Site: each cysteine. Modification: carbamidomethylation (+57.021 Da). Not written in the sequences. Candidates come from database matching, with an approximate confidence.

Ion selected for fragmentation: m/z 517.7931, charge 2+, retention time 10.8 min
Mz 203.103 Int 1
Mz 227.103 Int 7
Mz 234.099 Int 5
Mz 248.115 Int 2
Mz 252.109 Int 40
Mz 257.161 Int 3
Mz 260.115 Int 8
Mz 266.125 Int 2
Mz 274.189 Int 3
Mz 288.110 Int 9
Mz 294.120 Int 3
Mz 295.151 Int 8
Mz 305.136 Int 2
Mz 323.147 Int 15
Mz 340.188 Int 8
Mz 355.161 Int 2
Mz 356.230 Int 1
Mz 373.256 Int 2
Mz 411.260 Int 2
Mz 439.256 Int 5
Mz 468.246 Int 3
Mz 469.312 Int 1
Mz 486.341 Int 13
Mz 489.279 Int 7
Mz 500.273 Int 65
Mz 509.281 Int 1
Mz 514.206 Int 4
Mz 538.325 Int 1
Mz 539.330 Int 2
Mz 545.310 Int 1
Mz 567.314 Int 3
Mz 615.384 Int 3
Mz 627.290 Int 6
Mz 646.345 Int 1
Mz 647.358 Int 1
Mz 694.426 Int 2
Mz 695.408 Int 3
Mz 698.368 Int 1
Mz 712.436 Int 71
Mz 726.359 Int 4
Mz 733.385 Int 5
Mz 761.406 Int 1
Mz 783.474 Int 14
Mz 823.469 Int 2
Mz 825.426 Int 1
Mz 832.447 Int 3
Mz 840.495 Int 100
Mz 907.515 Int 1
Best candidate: GHGAPELVVR
Match confidence: 99%
Monoisotopic mass: 1033.5669 Da
Backbone bonds with an ion: 8 of 9
Protein match: Transferrin (LOC113509694, Q6UQ29)
Protein positions: 362-371
Species: Galleria mellonella
Precursor neutral mass: 1033.572 Da
Order not fixed by the main ion series: V9-R10
Assigned peaks:
227.103  int(PE)
234.099  b(3)-H2O
252.109  b(3)
257.161  y(2)-NH3
266.125  int(HGA)
274.189  y(2)
295.151  a(4)
305.136  b(4)-H2O
323.147  b(4)
340.188  int(PEL)
355.161  int(GAPE)
356.230  y(3)-NH3
373.256  y(3)
439.256  int(PELV)
469.312  y(4)-NH3
486.341  y(4)
489.279  y(9)^2+
509.281  p-NH3^2+
538.325  int(PELVV)
615.384  y(5)
694.426  y(6)-H2O
695.408  y(6)-NH3
712.436  y(6)
783.474  y(7)
823.469  y(8)-NH3
840.495  y(8)

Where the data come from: Sample origin: Galleria mellonella. Sample conditions: material: saliva; time: larva; medium: beeswax. Proteolytic enzyme: trypsin. Recorded on Q Exactive HF.